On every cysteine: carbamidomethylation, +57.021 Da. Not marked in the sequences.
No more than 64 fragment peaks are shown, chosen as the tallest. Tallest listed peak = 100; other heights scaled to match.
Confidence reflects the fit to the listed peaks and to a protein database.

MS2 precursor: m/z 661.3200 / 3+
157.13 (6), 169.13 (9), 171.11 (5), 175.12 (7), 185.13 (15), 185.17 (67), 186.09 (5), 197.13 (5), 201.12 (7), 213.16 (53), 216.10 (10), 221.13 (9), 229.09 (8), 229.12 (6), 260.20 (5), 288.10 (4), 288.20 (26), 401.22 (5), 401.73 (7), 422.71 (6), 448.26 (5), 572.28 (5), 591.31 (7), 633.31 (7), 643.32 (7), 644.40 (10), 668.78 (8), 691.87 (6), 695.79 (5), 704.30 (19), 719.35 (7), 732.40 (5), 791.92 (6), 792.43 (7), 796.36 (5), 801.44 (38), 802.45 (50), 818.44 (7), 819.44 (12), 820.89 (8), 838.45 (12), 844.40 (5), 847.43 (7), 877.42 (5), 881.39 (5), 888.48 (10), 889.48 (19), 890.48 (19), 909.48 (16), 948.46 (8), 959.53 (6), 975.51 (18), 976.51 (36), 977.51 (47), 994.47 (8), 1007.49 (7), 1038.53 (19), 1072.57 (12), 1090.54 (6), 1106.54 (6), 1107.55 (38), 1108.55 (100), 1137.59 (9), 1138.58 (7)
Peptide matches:
1. [Carbamyl]-GQIHVEHMCSNALAMIK | very low, 30%
Assigned peaks:
157.13 6 unknown
169.13 9 unknown
171.11 5 unknown
175.12 7 unknown
185.13 15 unknown
185.17 67 unknown
186.09 5 unknown
197.13 5 unknown
201.12 7 unknown
213.16 53 unknown
216.10 10 unknown
221.13 9 unknown
229.09 8 b2+
229.12 6 unknown
260.20 5 y2+
288.10 4 unknown
288.20 26 unknown
401.22 5 unknown
401.73 7 unknown
422.71 6 b7++
448.26 5 unknown
572.28 5 unknown
591.31 7 unknown
633.31 7 unknown
643.32 7 unknown
644.40 10 unknown
668.78 8 b11++
691.87 6 unknown
695.79 5 b12-NH3++
704.30 19 b12++
719.35 7 unknown
732.40 5 unknown
791.92 6 unknown
792.43 7 unknown
796.36 5 b14++
801.44 38 unknown
802.45 50 unknown
818.44 7 unknown
819.44 12 unknown
820.89 8 y14++
838.45 12 unknown
844.40 5 b7+
847.43 7 unknown
877.42 5 unknown
881.39 5 unknown
888.48 10 unknown
889.48 19 unknown
890.48 19 unknown
909.48 16 unknown
948.46 8 unknown
959.53 6 unknown
975.51 18 unknown
976.51 36 unknown
977.51 47 unknown
994.47 8 unknown
1007.49 7 y9+
1038.53 19 unknown
1072.57 12 unknown
1090.54 6 unknown
1106.54 6 unknown
1107.55 38 unknown
1108.55 100 unknown
1137.59 9 unknown
1138.58 7 unknown

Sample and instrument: Sample from Arabidopsis thaliana. Conditions of this sample: material: whole seedlings; time: 11 days old. Protease for the digest: trypsin. Which instrument and fragmentation? Orbitrap Fusion Lumos and HCD.